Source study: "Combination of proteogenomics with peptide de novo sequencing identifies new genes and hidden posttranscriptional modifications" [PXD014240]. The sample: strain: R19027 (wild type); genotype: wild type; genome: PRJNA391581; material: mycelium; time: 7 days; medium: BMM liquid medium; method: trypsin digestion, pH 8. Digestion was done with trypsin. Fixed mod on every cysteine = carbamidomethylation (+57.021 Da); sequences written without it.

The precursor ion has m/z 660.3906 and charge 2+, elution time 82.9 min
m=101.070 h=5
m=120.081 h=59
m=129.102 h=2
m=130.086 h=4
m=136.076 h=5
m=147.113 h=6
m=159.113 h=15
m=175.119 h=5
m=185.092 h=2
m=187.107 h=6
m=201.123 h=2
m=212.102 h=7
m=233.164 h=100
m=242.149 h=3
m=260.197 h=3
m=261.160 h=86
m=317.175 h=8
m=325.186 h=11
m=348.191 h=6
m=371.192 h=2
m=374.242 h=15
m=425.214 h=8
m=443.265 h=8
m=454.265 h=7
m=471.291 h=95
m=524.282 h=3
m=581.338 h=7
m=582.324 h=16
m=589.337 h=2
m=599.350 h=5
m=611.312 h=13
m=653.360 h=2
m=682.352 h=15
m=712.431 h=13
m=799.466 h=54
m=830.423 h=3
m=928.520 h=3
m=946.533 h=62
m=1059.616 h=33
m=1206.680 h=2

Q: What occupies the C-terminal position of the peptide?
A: Lysine (K)

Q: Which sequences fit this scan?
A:
1. LFLFSLQPNLK [high, 99%]

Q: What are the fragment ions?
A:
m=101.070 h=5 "immonium Q"
m=120.081 h=59 "immonium F"
m=129.102 h=2 "y1-H2O"
m=130.086 h=4 "y1-NH3"
m=136.076 h=5 "unknown"
m=147.113 h=6 "y1"
m=159.113 h=15 "unknown"
m=175.119 h=5 "unknown"
m=185.092 h=2 "unknown"
m=187.107 h=6 "unknown"
m=201.123 h=2 "int(SL)"
m=212.102 h=7 "int(PN)"
m=233.164 h=100 "a2"
m=242.149 h=3 "int(LQ)"
m=260.197 h=3 "y2"
m=261.160 h=86 "b2"
m=317.175 h=8 "unknown"
m=325.186 h=11 "int(PNL)"
m=348.191 h=6 "int(LFS)"
m=371.192 h=2 "unknown"
m=374.242 h=15 "b3"
m=425.214 h=8 "unknown"
m=443.265 h=8 "unknown"
m=454.265 h=7 "y4-NH3"
m=471.291 h=95 "y4"
m=524.282 h=3 "unknown"
m=581.338 h=7 "unknown"
m=582.324 h=16 "y5-NH3"
m=589.337 h=2 "unknown"
m=599.350 h=5 "y5"
m=611.312 h=13 "unknown"
m=653.360 h=2 "unknown"
m=682.352 h=15 "unknown"
m=712.431 h=13 "y6"
m=799.466 h=54 "y7"
m=830.423 h=3 "unknown"
m=928.520 h=3 "b8-H2O"
m=946.533 h=62 "b8"
m=1059.616 h=33 "y9"
m=1206.680 h=2 "y10"

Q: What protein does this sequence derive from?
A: Acyltransferase MbtK/IucB-like conserved domain-containing protein (SMACR_03581, A0A8S9A7N2), residues 211 to 221.

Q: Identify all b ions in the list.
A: b2, b3 and b8.

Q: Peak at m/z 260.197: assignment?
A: Peak m/z 260.197 -> y2: the last 2 residues (LK), charge 1+.

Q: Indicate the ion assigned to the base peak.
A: The signal at m/z 233.164 is annotated a2: the first 2 residues (LF), charge 1+, minus CO.